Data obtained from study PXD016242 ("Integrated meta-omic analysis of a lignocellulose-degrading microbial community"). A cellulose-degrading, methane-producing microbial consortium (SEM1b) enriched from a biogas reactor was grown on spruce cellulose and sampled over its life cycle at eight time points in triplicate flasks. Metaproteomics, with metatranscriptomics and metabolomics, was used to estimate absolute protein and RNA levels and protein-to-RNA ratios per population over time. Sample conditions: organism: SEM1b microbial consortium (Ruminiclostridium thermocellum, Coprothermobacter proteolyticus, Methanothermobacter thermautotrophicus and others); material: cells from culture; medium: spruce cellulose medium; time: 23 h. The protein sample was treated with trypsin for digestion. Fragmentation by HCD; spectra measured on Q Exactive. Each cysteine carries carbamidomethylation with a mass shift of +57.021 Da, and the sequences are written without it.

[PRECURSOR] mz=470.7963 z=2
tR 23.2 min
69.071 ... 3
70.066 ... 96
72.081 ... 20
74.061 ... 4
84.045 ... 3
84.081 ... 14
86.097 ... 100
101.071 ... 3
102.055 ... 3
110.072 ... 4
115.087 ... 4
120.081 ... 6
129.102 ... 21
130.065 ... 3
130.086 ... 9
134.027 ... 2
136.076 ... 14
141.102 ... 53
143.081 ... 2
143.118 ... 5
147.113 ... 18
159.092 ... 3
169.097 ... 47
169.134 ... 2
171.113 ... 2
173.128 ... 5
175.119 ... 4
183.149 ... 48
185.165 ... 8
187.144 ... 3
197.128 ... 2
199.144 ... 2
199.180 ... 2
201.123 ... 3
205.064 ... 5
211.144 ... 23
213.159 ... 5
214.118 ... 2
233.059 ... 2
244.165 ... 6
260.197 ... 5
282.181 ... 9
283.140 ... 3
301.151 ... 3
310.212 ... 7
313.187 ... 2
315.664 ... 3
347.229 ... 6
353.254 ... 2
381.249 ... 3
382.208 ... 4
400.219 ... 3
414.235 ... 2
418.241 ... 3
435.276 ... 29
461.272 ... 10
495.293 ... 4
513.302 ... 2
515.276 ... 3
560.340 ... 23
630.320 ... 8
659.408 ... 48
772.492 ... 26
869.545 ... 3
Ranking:
#1 APIVVNSIK, probability 0.99
PTMs: none
Formula: C43H77N11O12
Theoretical neutral mass: 939.5753 Da
Explained intensity: 85%
Cleavages seen: 8 of 8
From protein: Isocitrate dehydrogenase [NADP] (Cthe_0285, A3DC45)
Position in protein: 110-118
Taxon: Acetivibrio thermocellus
Precursor neutral mass: 939.578 Da
Peak identities:
  86.097 L/I immonium
  70.066 P immonium
  141.102 a2
  183.149 internal PI-CO
  659.408 y6
  169.097 b2
  435.276 y8^2
  772.492 y7
  211.144 internal PI
  560.340 y5
  129.102 y1-H2O
  72.081 V immonium
  147.113 y1
  84.081 K-NH3 immonium
  461.272 y4
  130.086 y1-NH3
  282.181 b3
  185.165 internal IV-CO
  310.212 internal PIV
  347.229 y3
  213.159 internal IV
  173.128 internal SI-CO
  260.197 y2
  400.219 internal VVNS
  301.151 internal VNS
  381.249 b4
  283.140 internal VNS-H2O
  201.123 internal SI
  869.545 y8
  313.187 internal VVN
  199.144 internal VV
  214.118 internal VN
  353.254 a4
  414.235 internal VNSI